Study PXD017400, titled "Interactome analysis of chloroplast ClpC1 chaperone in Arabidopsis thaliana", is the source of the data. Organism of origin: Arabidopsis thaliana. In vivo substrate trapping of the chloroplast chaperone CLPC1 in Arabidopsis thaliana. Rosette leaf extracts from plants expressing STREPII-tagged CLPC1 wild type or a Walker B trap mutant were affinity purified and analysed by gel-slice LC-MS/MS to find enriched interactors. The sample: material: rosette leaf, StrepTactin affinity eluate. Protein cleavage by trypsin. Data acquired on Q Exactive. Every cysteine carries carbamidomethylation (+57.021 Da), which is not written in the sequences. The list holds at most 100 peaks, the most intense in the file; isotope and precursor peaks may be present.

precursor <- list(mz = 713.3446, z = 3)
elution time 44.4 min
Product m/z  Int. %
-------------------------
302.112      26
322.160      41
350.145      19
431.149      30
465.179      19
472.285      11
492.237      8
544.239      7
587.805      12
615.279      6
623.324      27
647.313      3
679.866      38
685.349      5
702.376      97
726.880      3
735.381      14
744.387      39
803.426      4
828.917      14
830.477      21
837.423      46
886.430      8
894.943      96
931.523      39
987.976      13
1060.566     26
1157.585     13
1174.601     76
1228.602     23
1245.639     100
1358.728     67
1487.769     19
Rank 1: YWDWELANETKPLWMR
Confidence in the match: 99%
Formula: C101H140N24O26S
Bond coverage: 12 of 15
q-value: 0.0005
Neutral mass: 2137.012 Da
Peak labels:
y10	1245.639
y5	702.376
y14++	894.943
y9	1174.601
y11	1358.728
y13++	837.423
a2	322.160
y7	931.523
y12++	744.387
y11++	679.866
y10++	623.324
y8	1060.566
int WD	302.112
y10-NH3	1228.602
y6	830.477
y12	1487.769
b2	350.145
b3	465.179
y12-H2O++	735.381
y13-NH3++	828.917
y15++	987.976
y9-NH3	1157.585
y9++	587.805
y14-NH3++	886.430
y3	492.237
int DWEL	544.239
y5-NH3	685.349